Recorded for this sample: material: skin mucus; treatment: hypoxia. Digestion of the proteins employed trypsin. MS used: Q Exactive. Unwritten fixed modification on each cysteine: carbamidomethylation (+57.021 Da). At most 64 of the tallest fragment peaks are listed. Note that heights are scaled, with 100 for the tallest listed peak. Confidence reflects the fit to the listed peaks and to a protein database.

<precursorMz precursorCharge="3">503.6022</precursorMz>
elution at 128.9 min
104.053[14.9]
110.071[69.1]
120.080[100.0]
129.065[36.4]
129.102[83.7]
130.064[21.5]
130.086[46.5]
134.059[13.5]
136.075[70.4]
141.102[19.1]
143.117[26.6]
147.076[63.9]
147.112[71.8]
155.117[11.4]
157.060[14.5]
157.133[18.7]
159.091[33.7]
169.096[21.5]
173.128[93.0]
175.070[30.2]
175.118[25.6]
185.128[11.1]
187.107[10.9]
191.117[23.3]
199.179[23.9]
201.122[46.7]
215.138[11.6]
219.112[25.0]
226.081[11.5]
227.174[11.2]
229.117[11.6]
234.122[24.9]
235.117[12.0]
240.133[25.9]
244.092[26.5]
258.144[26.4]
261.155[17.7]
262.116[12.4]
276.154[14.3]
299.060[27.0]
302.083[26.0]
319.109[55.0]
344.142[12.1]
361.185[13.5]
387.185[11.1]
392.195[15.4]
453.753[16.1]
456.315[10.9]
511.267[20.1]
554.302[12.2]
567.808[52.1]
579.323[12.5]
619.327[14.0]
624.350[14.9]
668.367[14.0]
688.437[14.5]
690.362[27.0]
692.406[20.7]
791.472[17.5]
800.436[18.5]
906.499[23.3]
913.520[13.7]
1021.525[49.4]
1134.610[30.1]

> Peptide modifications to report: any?
None.

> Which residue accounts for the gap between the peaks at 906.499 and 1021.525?
Between the peaks lies a gap of 115.026, matching aspartate (D), for which the residue mass is 115.027.

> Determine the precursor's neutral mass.
1507.785 Da, found by subtracting 1.00728 from the m/z and multiplying the difference by 3.

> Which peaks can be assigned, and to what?
- 147.112: y1
- 276.154: y2
- 579.323: y4
- 692.406: y5
- 791.472: y6
- 906.499: y7
- 453.753: y7^2+
- 1021.525: y8
- 511.267: y8^2+
- 1134.610: y9
- 567.808: y9^2+
- 624.350: y10^2+
- 175.070: b2
- 129.102: y1-H2O
- 130.086: y1-NH3
- 258.144: y2-H2O
- 157.060: b2-H2O
- 244.092: b3-H2O
- 147.076: a2
- 344.142: int LDD
- 120.080: imm F

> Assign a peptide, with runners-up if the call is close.
SSSILDDVLRFEK, 99%

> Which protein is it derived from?
Fibrinogen gamma chain (FGG, A0A671YIN0), residues 108 to 120.

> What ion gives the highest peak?
Assignment for m/z 120.080: imm F, i.e. the immonium ion of phenylalanine.

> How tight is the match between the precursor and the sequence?
Error -2.3 ppm vs. calculated m/z 503.6034.